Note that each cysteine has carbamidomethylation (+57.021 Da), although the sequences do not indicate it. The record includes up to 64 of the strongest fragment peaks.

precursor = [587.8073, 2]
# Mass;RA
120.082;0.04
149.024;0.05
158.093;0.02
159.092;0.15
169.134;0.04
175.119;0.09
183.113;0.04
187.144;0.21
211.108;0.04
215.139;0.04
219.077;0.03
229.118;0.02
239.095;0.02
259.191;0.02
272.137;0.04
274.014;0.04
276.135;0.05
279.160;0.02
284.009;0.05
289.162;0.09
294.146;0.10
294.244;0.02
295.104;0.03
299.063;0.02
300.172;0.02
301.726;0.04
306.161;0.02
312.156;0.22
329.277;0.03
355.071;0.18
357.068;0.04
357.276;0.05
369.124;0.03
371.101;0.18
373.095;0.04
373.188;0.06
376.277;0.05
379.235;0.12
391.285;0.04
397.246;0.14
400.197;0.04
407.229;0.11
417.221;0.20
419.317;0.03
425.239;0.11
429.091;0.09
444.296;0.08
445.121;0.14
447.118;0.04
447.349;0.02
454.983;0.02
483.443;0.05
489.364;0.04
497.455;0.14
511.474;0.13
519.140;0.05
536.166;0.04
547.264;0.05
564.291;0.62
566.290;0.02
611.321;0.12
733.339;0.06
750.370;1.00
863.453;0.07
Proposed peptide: (pyro)-QVTIWFQNR, confident, 99%
Modified residues: cyclisation to pyroglutamate on the N-terminus; Chemical formula: C55H79N15O14; Precursor error: +5.9 ppm; Explained intensity: 63%; Observed mass: 1173.600 Da
Annotation: 120.082 (F immonium), 158.093 (y1-NH3), 159.092 (W immonium), 175.119 (y1), 183.113 (a2), 187.144 (int. TI-CO), 211.108 (b2), 215.139 (int. TI), 272.137 (y2-NH3), 276.135 (int. FQ), 289.162 (y2), 294.146 (b3-H2O), 300.172 (int. IW), 312.156 (b3), 397.246 (a4), 400.197 (y3-NH3), 407.229 (b4-H2O), 417.221 (y3), 425.239 (b4), 547.264 (y4-NH3), 564.291 (y4), 611.321 (b5), 733.339 (y5-NH3), 750.370 (y5), 863.453 (y6)

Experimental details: In terms of species, the sample is from Homo sapiens. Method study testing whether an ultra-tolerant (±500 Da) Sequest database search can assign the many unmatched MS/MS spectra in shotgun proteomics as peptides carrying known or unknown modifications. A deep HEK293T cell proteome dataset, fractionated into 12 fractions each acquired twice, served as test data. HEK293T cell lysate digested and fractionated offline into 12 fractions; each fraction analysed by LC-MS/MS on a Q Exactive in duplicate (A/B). The digest was prepared with trypsin. Fragmentation was carried out by HCD.